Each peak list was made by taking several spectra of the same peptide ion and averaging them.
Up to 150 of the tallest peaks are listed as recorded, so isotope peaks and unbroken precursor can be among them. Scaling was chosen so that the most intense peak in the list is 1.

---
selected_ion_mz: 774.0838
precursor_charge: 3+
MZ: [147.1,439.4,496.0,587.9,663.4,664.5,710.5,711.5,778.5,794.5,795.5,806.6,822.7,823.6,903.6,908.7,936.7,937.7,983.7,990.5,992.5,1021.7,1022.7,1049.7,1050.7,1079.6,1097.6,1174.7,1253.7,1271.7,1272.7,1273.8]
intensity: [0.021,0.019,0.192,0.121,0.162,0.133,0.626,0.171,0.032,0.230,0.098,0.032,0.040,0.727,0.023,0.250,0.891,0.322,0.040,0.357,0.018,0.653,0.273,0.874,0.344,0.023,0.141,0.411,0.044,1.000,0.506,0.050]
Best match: LRDLPDIIIPPSPVMFPEDR, high
Modifications: none
Elemental formula: C106H170N26O30S
Bonds covered: 8 of 19
Protein: Phospholipase D alpha 1 (PLD1, Q43270)
Location: 442-461
Stretches of unproven order: L1-D6, P11-S12, P13-V14, F16-R20
What each peak is:
- 496.0: y8++
- 587.9: y10++
- 663.4: y5
- 710.5: b6
- 711.5: b6 13C
- 794.5: y6
- 795.5: y6 13C
- 823.6: b7
- 908.7: a8
- 936.7: b8
- 937.7: b8 13C
- 990.5: y8
- 1021.7: a9
- 1049.7: b9
- 1050.7: b9 13C
- 1174.7: y10
- 1253.7: y11-H2O
- 1271.7: y11
- 1272.7: y11 13C

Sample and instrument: The sample was sourced from Zea mays. Dissociation method: HCD. Fragment m/z values are accurate only to about 0.5.